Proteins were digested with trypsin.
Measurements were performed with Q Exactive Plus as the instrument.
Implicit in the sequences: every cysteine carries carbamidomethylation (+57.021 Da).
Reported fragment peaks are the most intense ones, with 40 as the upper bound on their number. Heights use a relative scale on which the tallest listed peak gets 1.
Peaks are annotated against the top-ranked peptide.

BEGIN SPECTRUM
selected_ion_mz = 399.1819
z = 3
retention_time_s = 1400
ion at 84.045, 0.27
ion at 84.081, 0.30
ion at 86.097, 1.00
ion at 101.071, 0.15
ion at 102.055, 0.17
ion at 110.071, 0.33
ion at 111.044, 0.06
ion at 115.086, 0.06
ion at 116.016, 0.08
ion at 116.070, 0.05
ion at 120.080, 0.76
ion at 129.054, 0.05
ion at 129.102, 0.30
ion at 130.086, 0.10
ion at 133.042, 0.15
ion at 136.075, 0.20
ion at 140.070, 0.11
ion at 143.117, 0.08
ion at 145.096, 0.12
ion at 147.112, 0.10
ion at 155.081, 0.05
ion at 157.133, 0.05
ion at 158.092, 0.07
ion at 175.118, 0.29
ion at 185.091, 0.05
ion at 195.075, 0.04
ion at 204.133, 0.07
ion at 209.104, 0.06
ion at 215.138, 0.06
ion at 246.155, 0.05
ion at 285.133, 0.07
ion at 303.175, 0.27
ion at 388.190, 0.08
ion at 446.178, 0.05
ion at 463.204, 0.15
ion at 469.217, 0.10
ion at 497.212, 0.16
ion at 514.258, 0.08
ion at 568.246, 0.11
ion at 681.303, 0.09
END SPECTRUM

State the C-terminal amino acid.
R = arginine.

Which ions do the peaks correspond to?
  175.12 y1 +R
  246.16 y2 +A
  303.18 y3 +G
  463.20 y4 +C
  681.30 y6 +AF
  158.09 y1-NH3
  446.18 y4-NH3
  497.21 b4-H2O
  568.25 b5-H2O
  102.06 a1
  84.05 imm. E-H2O
  110.07 imm. H
  120.08 imm. F
  133.04 imm. C(cam)

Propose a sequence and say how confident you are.
ETFHAFCGAR, 99%

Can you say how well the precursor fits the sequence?
Error in ppm: -0.1 (calculated m/z 399.1820).